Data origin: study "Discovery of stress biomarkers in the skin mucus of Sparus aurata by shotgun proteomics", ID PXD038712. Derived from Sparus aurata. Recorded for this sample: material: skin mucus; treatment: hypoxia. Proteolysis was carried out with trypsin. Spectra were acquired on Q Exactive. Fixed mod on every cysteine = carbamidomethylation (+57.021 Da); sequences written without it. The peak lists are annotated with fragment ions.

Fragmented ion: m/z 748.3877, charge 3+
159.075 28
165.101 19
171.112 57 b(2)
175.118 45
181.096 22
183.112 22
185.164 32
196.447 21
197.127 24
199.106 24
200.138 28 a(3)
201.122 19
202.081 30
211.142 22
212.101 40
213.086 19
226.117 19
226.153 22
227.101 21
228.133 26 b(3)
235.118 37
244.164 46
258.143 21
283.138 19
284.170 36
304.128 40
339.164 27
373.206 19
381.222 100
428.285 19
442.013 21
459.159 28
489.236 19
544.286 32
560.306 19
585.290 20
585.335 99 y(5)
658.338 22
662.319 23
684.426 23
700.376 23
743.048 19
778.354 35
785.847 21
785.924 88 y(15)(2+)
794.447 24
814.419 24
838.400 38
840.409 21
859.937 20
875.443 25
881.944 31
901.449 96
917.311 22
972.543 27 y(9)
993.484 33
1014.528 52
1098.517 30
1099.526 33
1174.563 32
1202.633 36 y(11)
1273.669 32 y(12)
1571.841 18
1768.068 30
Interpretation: AVGTADSAPTVATESTAKPPPFK (85%); else AVGTADSAPTVATESTAKPPFPK (5%)
The order of two neighbouring residues is in doubt.
Precursor mass error: -3.1 ppm
Matched intensity: 19%
Protein: INO80 complex subunit C (INO80C, A0A671U6N1)
Organism: Sparus aurata
Another precursor seems to contribute: SSFCLSNGVYPHK, 2+, precursor 748.36. Ions: y(2) 284.17, y(3) 381.22, y(4) 544.29, y(6) 700.38, y(7) 814.42, y(8) 901.45, y(9) 1014.53, y(10) 1174.56